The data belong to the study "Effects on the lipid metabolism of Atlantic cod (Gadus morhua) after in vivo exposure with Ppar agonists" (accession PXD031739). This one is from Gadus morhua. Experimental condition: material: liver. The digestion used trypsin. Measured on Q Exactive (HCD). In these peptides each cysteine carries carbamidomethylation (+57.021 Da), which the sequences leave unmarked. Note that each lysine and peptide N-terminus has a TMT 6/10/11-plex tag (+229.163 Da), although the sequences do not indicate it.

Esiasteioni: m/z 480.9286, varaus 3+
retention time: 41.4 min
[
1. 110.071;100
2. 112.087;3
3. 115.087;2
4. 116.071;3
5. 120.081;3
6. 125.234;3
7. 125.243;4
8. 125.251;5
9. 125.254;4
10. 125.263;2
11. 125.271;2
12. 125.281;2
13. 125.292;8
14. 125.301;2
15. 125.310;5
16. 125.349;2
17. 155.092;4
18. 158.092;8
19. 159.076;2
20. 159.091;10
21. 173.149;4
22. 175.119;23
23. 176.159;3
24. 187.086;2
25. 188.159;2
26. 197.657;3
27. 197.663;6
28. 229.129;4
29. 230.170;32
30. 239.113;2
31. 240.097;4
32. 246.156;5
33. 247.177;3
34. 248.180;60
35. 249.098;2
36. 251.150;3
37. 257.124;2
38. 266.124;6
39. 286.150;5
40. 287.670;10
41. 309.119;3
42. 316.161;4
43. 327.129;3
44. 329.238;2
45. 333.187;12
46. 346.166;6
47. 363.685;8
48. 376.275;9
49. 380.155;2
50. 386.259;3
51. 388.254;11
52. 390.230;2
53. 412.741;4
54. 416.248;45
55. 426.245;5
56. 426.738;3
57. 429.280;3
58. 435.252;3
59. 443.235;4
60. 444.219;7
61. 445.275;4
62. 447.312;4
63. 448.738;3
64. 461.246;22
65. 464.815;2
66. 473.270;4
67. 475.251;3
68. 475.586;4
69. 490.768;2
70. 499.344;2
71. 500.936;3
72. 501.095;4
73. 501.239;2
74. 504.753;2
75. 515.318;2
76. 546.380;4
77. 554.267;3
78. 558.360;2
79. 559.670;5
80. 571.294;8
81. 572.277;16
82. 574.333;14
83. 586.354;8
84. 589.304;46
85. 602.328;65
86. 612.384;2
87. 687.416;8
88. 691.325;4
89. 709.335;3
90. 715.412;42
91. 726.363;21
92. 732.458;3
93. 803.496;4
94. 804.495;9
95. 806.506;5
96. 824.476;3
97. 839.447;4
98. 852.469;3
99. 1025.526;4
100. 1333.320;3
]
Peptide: WWLHQQSAR
Match probability: 99%
Not ruled out: none
Formula: C64[13C]4H98N19[15N]O15
Matched intensity: 67%
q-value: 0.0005
Residues whose order the peaks leave open: none
Matched peaks:
- immonium H, 110.071
- b_2, 602.328
- y_5, 589.304
- b_1, 416.248
- b_3, 715.412
- whole tag, 230.170
- y_1, 175.119
- y_4, 461.246
- y_6, 726.363
- y_5-NH3, 572.277
- a_2, 574.333
- y_3, 333.187
- a_1, 388.254
- immonium W, 159.091
- y_6^2, 363.685
- y_1-NH3, 158.092
- a_3, 687.416
- y_5-H2O, 571.294
- y_4-NH3, 444.219
- internal-HQ, 266.124
- y_5-H2O^2, 286.150
- y_2, 246.156
- y_2-NH3, 229.129
- y_7, 839.447
- y_4-H2O, 443.235
- y_8, 1025.526
- p-NH3^3 M+1, 475.586
- y_3-NH3, 316.161
- b_4, 852.469
- y_6-NH3, 709.335
- immonium R-NH3, 112.087
- p-NH3^3, 475.251
- b_4^2, 426.738
- internal-LH, 251.150
- a_4, 824.476
- internal-SA, 159.076
- internal-QQ, 257.124
- b_5^2, 490.768
- y_8-NH3^2, 504.753